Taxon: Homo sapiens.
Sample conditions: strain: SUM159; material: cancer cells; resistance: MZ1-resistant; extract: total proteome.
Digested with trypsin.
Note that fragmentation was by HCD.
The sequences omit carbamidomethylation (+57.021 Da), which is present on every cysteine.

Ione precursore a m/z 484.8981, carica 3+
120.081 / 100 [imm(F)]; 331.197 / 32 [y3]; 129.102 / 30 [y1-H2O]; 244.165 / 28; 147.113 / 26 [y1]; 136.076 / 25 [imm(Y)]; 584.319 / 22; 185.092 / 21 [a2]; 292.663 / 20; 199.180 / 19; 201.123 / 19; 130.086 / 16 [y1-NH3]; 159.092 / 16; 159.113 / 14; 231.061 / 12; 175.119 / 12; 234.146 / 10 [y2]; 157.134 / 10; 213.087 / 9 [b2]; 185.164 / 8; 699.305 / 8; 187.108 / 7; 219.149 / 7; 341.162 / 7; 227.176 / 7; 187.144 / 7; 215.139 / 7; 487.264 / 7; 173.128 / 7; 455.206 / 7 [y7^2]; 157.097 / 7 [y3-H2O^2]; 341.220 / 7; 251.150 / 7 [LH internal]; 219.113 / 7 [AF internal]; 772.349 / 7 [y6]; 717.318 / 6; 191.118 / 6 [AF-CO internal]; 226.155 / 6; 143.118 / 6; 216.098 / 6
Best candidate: DPAFLHYYDPSK (high, 99%)
PTMs: none
Share of listed intensity explained: 53%
Protein: Pleckstrin-2 (PLEK2, Q9NYT0)
Protein positions: 274-285
Taxon: Homo sapiens
Observed mass: 1451.672 Da
Order taken from the database: D1-P2, A3-L5, Y7-D9